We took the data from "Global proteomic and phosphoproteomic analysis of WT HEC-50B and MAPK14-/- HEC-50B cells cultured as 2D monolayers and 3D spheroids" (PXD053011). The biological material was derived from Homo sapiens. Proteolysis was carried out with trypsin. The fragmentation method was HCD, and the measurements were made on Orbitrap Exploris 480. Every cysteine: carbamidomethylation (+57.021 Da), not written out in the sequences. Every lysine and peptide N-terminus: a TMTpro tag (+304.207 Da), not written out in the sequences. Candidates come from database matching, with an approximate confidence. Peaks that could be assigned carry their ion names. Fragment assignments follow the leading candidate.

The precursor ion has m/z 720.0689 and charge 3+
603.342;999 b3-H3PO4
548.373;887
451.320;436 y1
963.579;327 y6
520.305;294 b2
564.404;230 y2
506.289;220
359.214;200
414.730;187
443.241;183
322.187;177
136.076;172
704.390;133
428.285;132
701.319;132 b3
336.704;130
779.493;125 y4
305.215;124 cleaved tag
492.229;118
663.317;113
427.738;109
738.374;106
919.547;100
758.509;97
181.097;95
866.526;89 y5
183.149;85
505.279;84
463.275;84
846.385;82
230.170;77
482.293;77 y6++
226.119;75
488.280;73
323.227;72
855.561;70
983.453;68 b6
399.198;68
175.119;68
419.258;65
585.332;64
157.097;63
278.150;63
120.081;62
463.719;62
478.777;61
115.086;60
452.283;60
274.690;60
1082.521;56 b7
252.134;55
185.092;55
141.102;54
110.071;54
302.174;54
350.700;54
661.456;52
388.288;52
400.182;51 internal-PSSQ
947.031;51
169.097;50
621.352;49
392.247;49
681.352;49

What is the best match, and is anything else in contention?
TNT[Phospho]PQGVLPSSQLK, probability 0.90

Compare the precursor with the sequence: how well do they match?
The theoretical m/z is 720.0637, which gives an error of +7.3 ppm.